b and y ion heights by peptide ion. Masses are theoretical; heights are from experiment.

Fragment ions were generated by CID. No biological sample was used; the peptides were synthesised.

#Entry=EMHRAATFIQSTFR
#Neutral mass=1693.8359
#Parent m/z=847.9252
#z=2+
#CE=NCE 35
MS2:
[322.187,3] = y2
[398.149,8] = b3
[399.190,11] = b7++
[423.235,3] = y3
[449.743,2] = y7++
[472.724,2] = b8++
[500.267,2] = y8++
[510.267,21] = y4
[529.266,8] = b9++
[554.250,21] = b4
[593.295,7] = b10++
[625.287,5] = b5
[636.811,2] = b11++
[638.326,11] = y5
[649.354,7] = y11++
[687.335,3] = b12++
[696.325,5] = b6
[717.884,10] = y12++
[751.410,13] = y6
[783.404,100] = y13++
[797.372,5] = b7
[898.478,10] = y7
[944.441,3] = b8
[999.526,15] = y8
[1057.525,23] = b9
[1070.563,21] = y9
[1141.600,34] = y10
[1185.583,8] = b10
[1272.615,7] = b11
[1297.701,7] = y11
[1373.663,3] = b12
[1520.731,16] = b13
$$$$

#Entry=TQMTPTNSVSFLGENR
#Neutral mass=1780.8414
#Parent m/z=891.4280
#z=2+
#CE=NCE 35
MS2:
[289.162,6] = y2
[361.154,6] = b3
[418.204,3] = y3
[462.202,19] = b4
[475.226,28] = y4
[559.254,2] = b5
[588.310,18] = y5
[612.304,15] = y11++
[660.831,19] = y12++
[711.355,10] = y13++
[735.378,18] = y6
[774.345,4] = b7
[776.875,17] = y14++
[822.410,46] = y7
[861.377,19] = b8
[921.479,14] = y8
[960.445,9] = b9
[1008.511,14] = y9
[1047.478,3] = b10
[1122.554,6] = y10
[1194.546,3] = b11
[1223.601,3] = y11
[1307.630,12] = b12
[1320.654,100] = y12
[1421.702,16] = y13
[1493.694,3] = b14
[1552.742,12] = y14
[1607.737,3] = b15
$$$$

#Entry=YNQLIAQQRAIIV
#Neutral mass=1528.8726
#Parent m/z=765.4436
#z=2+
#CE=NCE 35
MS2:
[231.170,2] = y2
[278.114,1] = b2
[406.172,2] = b3
[519.256,3] = b4
[558.301,2] = b9++
[562.861,2] = y10++
[571.393,4] = y5
[593.820,32] = b10++
[626.890,2] = y11++
[632.340,8] = b5
[650.362,100] = b11++
[699.451,7] = y6
[703.377,4] = b6
[706.904,66] = b12++
[827.510,4] = y7
[831.436,2] = b7
[898.547,14] = y8
[959.495,2] = b8
[1011.631,6] = y9
[1115.596,3] = b9
[1124.715,1] = y10
[1186.633,5] = b10
[1299.717,16] = b11
$$$$

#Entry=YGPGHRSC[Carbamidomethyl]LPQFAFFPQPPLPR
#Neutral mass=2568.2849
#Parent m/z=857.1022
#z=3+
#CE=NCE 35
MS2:
[272.172,2] = y2
[290.184,2] = y5++
[354.214,1] = y6++
[385.256,2] = y3
[402.740,5] = y7++
[458.198,2] = b8++
[476.274,2] = y8++
[482.309,5] = y4
[512.225,3] = b5
[514.740,4] = b9++
[563.267,3] = b10++
[579.361,26] = y5
[585.327,3] = y10++
[627.296,22] = b11++
[668.326,5] = b6
[700.830,32] = b12++
[707.420,8] = y6
[722.890,11] = y12++
[736.349,82] = b13++
[755.358,7] = b7
[771.417,25] = y13++
[804.473,97] = y7
[809.883,78] = b14++
[827.959,17] = y14++
[883.417,100] = b15++
[907.974,2] = y15++
[915.389,3] = b8
[931.943,6] = b16++
[951.541,31] = y8
[995.973,42] = b17++
[1028.473,21] = b9
[1029.541,13] = y17++
[1044.499,4] = b18++
[1093.025,2] = b19++
[1098.609,40] = y9
[1125.526,3] = b10
[1126.581,7] = y19++
[1149.568,15] = b20++
[1169.647,18] = y10
[1175.107,2] = y20++
[1198.094,1] = b21++
[1203.618,2] = y21++
[1253.584,4] = b11
[1316.715,10] = y11
[1400.653,2] = b12
[1444.774,1] = y12
[1471.690,2] = b13
[1541.826,2] = y13
[1618.758,1] = b14
[1765.827,4] = b15
$$$$

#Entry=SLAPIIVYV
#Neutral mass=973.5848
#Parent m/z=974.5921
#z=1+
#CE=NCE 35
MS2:
[482.297,7] = b5
[493.302,5] = y4
[595.381,39] = b6
[694.450,100] = b7
[703.439,60] = y6
[774.476,20] = y7
[857.513,82] = b8
$$$$

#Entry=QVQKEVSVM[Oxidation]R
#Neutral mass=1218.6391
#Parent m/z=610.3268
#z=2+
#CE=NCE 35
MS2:
[496.763,50] = y8++
[508.255,75] = y4
[546.298,50] = y9++
[736.366,100] = y6
[864.461,50] = y7
[992.519,50] = y8
$$$$

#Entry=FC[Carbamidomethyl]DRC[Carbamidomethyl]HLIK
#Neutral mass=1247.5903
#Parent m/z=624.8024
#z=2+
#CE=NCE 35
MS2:
[260.197,11] = y2
[308.106,3] = b2
[373.281,9] = y3
[413.739,7] = y6++
[423.133,9] = b3
[438.666,17] = b6++
[471.253,4] = y7++
[495.208,97] = b7++
[510.340,4] = y4
[551.750,100] = b8++
[579.234,26] = b4
[670.370,1] = y5
[739.265,3] = b5
[826.472,10] = y6
[876.324,20] = b6
[941.499,4] = y7
[989.408,36] = b7
[1101.529,2] = y8
[1102.492,25] = b8
$$$$

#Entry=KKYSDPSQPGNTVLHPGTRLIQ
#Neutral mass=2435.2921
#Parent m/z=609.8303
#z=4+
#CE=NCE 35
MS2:
[392.737,5] = y7++
[403.706,2] = b7++
[412.247,2] = y11+++
[450.261,5] = y12+++
[467.735,35] = b8++
[501.619,42] = y14+++
[516.261,1] = b9++
[517.809,1] = y9++
[544.772,3] = b10++
[551.618,3] = b15+++
[567.343,2] = y10++
[601.794,3] = b11++
[617.867,2] = y11++
[622.320,7] = b5
[674.888,3] = y12++
[703.399,5] = y13++
[719.372,2] = b6
[751.926,100] = y14++
[758.394,2] = b14++
[770.073,2] = y21+++
[784.468,5] = y7
[806.404,3] = b7
[815.955,3] = y15++
[826.923,3] = b15++
[859.471,1] = y16++
[934.463,9] = b8
$$$$